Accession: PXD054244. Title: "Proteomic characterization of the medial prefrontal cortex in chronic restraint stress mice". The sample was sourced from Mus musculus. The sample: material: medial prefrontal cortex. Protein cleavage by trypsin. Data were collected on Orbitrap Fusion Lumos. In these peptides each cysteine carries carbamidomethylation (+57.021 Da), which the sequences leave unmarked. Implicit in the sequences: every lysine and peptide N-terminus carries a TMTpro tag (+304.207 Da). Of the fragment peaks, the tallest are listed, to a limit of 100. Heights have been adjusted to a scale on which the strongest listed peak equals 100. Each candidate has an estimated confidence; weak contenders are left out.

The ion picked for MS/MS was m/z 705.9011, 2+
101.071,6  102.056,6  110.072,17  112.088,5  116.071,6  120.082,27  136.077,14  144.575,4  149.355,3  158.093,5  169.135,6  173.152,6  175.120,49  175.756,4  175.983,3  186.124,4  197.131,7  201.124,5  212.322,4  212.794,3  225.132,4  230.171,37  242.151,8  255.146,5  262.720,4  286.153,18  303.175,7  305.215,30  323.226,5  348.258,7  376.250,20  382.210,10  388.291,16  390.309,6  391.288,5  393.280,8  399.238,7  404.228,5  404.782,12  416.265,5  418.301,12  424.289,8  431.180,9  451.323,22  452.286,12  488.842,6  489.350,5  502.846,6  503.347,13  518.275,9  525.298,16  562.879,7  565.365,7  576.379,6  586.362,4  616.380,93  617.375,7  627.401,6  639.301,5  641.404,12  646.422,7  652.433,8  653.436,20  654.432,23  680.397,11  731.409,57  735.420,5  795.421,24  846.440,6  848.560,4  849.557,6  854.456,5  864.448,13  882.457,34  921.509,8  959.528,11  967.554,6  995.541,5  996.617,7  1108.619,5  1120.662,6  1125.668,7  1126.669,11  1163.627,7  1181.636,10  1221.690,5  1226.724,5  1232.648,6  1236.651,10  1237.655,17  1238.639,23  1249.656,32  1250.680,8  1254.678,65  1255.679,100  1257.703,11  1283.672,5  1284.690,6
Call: FLDDSILQR, 99%
Mods: only the fixed ones
Chemical formula: C57[13C]7H104N14[15N]2O19
Calculated monoisotopic mass: 1409.7839 Da
Mass error: +2.6 ppm
From protein: Sacsin (Sacs, Q9JLC8)
Position in protein: 1995-2003
Taxon: Mus musculus
Neutral mass: 1409.788 Da
Fragment assignments: 101.071 is imm(Q), 112.088 is imm(R-NH3), 120.082 is imm(F), 158.093 is y1-NH3, 175.120 is y1, 286.153 is y2-NH3, 303.175 is y2, 305.215 is cleaved tag, 399.238 is y3-NH3, 416.265 is y3, 424.289 is a1, 431.180 is LDDS internal, 452.286 is b1, 565.365 is b2, 616.380 is y5, 680.397 is b3, 731.409 is y6, 795.421 is b4, 846.440 is y7, 854.456 is a5, 864.448 is b5-H2O, 882.457 is b5, 959.528 is y8, 995.541 is b6, 1108.619 is b7